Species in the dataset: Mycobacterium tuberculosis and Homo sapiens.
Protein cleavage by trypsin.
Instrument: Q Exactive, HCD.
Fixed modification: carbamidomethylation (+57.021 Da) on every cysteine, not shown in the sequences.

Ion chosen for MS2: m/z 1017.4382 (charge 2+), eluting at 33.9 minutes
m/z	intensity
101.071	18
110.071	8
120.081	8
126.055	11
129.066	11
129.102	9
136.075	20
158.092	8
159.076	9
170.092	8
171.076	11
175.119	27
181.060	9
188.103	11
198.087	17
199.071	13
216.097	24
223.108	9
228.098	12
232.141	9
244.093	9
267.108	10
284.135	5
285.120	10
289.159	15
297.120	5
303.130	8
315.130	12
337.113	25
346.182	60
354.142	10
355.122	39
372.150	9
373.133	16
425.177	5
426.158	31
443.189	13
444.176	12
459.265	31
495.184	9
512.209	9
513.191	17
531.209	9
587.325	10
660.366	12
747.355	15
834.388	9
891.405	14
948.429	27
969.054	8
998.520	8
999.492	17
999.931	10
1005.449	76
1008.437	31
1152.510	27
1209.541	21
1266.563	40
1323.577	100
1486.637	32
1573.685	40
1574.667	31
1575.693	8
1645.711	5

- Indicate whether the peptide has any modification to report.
  Negative.

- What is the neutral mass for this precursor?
  Using (m/z − 1.00728) × 2, the mass is 2032.862 Da.

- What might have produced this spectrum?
  QSSSASYGGGFGGGSCQLGGGR [confident]

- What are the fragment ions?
  m/z 1323.577: y15
m/z 1005.449: y11
m/z 346.182: y4
m/z 1266.563: y14
m/z 1573.685: y17
m/z 1486.637: y16
m/z 1008.437: precursor-18^2+
m/z 459.265: y5
m/z 1152.510: y12
m/z 175.119: y1
m/z 948.429: y10
m/z 216.097: b2
m/z 1209.541: y13
m/z 136.075: Imm-Y
m/z 101.071: a1
m/z 198.087: b2-18
m/z 373.133: b4-17
m/z 289.159: y3
m/z 747.355: y7
m/z 891.405: y9
m/z 199.071: b2-17
m/z 443.189: b5-18
m/z 444.176: b5-17
m/z 188.103: a2
m/z 285.120: b3-18
m/z 587.325: y6
m/z 531.209: b6-17
m/z 834.388: y8
m/z 372.150: b4-18
m/z 232.141: y2
m/z 159.076: SA internal
m/z 303.130: b3
m/z 120.081: Imm-F
m/z 158.092: y1-17

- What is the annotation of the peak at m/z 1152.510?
  Peak at m/z 1152.510, assigned y12: the last 12 residues (FGGGSCQLGGGR), charge 1+.

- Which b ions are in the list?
  b2 and b3.

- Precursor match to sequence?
  Using the theoretical m/z of 1017.4401, one obtains an error of -1.9 ppm.